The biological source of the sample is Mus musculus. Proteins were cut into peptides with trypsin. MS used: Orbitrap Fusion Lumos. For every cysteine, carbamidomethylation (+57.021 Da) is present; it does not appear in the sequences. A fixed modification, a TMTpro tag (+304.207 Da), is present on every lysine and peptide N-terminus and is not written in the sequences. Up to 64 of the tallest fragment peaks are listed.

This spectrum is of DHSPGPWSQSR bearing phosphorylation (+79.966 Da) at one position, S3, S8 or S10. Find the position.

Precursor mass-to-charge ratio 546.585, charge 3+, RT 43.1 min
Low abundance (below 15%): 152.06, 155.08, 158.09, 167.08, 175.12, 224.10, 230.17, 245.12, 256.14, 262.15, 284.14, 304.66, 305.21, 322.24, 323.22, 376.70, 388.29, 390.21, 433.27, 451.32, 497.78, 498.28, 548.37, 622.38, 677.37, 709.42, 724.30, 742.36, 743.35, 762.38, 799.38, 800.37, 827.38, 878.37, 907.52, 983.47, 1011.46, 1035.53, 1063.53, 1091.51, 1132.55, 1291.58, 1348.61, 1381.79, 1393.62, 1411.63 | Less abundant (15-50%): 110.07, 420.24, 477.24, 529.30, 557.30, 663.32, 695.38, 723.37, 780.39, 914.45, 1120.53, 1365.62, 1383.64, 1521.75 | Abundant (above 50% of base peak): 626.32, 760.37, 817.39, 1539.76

Assigned site S3: DHS[Phospho]PGPWSQSR. S3 accounts for y6 at 760.37, y7 at 817.39 and y8 at 914.45, which S8 cannot do. It is S3, and not S10, that fits y6 at 760.37, y7 at 817.39 and y8 at 914.45.

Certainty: 99%
Ion assignments:
ion	m/z
y1	175.12
y2	262.15
y3	390.21
y4	477.24
y5	663.32
y6	760.37
y7	817.39
y8	914.45
b1	420.24
b2	557.30
b3	724.30
b5	878.37
y1-17	158.09
y2-17	245.12
y6-18	742.36
y6-17	743.35
y7-18	799.38
y7-17	800.37
y9-98	983.47
y10-98	1120.53
b3-98	626.32
b4-98	723.37
b5-98	780.39
b7-98	1063.53
a2	529.30
int. PG	155.08
int. PW-28	256.14
int. PW	284.14
H immonium	110.07
whole tag	305.21